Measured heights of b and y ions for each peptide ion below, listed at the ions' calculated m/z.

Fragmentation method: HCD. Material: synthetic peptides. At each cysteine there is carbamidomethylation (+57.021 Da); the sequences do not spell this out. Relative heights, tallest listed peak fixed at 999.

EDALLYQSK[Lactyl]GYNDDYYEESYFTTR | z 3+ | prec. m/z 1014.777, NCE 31
175.119 734 y1
245.077 205 b2
276.167 200 y2
316.114 824 b3
344.177 50 y5++
377.214 410 y3
429.198 627 b4
524.283 953 y4
542.282 603 b5
598.267 85 y9++
687.346 227 y5
705.345 651 b6
727.844 39 b12++
737.312 67 y11++
774.378 540 y6
833.404 266 b7
903.421 999 y7
920.436 125 b8
933.379 30 y14++
961.889 108 y15++
1032.463 984 y8
1070.455 93 b17++
1120.552 27 b9
1169.493 63 y18++
1195.527 793 y9
1340.637 23 b11
1358.590 485 y10
1364.109 81 y21++
1399.627 55 y22++
1473.617 42 y11
1588.644 30 y12

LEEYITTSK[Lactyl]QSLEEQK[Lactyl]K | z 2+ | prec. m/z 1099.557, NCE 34
147.113 179 y1
243.134 999 b2
347.229 402 y2
372.177 865 b3
475.287 140 y3
535.240 345 b4
604.330 351 y4
733.373 444 y5
733.375 444 b12++
846.457 183 y6
933.489 492 y7
1061.547 243 y8
1261.663 377 y9
1348.695 386 y10
1449.743 414 y11
1550.791 759 y12

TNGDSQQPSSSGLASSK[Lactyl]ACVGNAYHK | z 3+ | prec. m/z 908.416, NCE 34
147.113 178 y1
216.098 694 b2
273.119 165 b3
284.172 802 y2
388.146 216 b4
447.235 320 y3
518.272 228 y4
689.337 999 y6
731.295 366 b7
788.405 440 y7
915.380 217 b9

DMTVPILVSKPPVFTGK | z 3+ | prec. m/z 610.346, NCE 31
147.113 616 y1
204.134 149 y2
247.075 507 b2
305.182 125 y3
348.122 297 b3
373.216 441 y7++
447.191 48 b4
452.250 56 y4
586.856 130 y11++
639.860 36 b12++
643.398 139 y12++
648.372 23 y6
657.328 13 b6
689.394 87 b13++
691.924 916 y13++
741.458 13 y14++
745.424 999 y7
791.982 385 y15++
869.480 99 b8
873.519 350 y8
956.512 23 b9
960.551 531 y9
1059.620 308 y10
1172.704 277 y11
1285.788 39 y12

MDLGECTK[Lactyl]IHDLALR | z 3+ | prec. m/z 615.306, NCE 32
175.119 316 y1
247.075 999 b2
288.203 117 y2
294.179 2 y5++
359.240 174 y3
360.159 139 b3
362.709 76 y6++
417.180 45 b4
419.251 62 y7++
472.324 255 y4
519.309 162 y8++
569.833 249 y9++
587.351 316 y5
649.848 2 y10++
714.369 3 y11++
724.410 780 y6
742.880 204 y12++
778.858 4 b13++
835.400 3 b14++
837.494 428 y7
1037.610 189 y8
1138.658 156 y9
1484.753 3 y12

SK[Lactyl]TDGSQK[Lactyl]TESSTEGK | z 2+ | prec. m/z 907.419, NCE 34
147.113 133 y1
204.134 451 y2
288.155 999 b2
333.177 135 y3
389.203 509 b3
434.225 224 y4
504.230 66 b4
521.257 331 y5
561.251 90 b5
608.289 655 y6
737.331 428 y7
838.379 784 y8
1038.495 583 y9
1166.554 152 y10
1253.586 188 y11
1310.607 444 y12
1425.634 390 y13
1526.682 738 y14

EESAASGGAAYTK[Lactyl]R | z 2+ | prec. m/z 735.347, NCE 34
175.119 171 y1
259.092 162 b2
346.124 90 b3
375.235 57 y2
417.162 40 b4
448.235 3 y8++
476.283 154 y3
488.199 18 b5
575.231 3 b6
639.346 199 y4
689.274 5 b8
710.383 259 y5
781.420 131 y6
838.442 268 y7
895.463 671 y8
982.495 999 y9
1053.532 517 y10
1124.569 147 y11
1211.601 188 y12

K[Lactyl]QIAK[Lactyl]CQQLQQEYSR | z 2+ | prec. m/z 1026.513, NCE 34
175.119 162 y1
262.151 142 y2
329.182 999 b2
425.214 191 y3
442.266 392 b3
513.303 133 b4
554.257 122 y4
682.315 212 y5
713.419 74 b5
810.374 264 y6
923.458 266 y7
1051.517 147 y8
1179.575 174 y9

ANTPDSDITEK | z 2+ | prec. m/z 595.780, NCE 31
147.113 999 y1
186.087 302 b2
276.155 273 y2
287.135 167 b3
377.203 90 y3
452.717 157 y8++
490.287 33 y4
503.240 43 y9++
560.262 65 y10++
605.314 29 y5
692.346 149 y6
807.373 68 y7
814.358 9 b8
904.426 309 y8
915.405 55 b9
1005.474 54 y9
1044.448 20 b10

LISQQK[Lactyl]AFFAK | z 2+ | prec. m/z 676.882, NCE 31
147.113 768 y1
218.150 412 y2
227.175 679 b2
292.166 7 y5++
314.207 140 b3
365.218 469 y3
392.224 26 y6++
456.253 27 y7++
512.287 639 y4
563.798 56 y9++
568.311 4 b9++
570.325 86 b5
583.324 496 y5
783.440 371 y6
911.499 451 y7
988.546 32 b8
1039.557 218 y8
1126.589 999 y9
1239.673 26 y10

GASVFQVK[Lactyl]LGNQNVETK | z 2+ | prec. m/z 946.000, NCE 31
129.066 61 b2
147.113 218 y1
216.098 451 b3
248.160 302 y2
315.166 177 b4
377.203 252 y3
445.222 119 y8++
462.235 136 b5
476.271 153 y4
530.295 15 b10++
587.317 9 b11++
590.293 306 b6
590.314 306 y5
601.822 19 y10++
651.346 5 b12++
651.357 5 y11++
689.362 113 b7
708.367 8 b13++
718.373 101 y6
788.920 8 y13++
822.423 9 b15++
832.416 139 y7
881.970 4 y15++
889.437 999 y8
917.489 18 y16++
1002.521 605 y9
1202.638 633 y10
1301.685 290 b12
1301.706 290 y11
1415.728 2 b13
1429.765 105 y12
1576.833 154 y13
1643.839 4 b15

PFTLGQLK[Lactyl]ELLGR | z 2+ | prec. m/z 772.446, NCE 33
175.119 640 y1
232.140 295 y2
245.128 894 b2
345.224 196 y3
346.176 808 b3
587.351 235 y5
787.467 384 y6
900.551 444 y7
1085.631 999 y9
1198.715 338 y10
1299.763 471 y11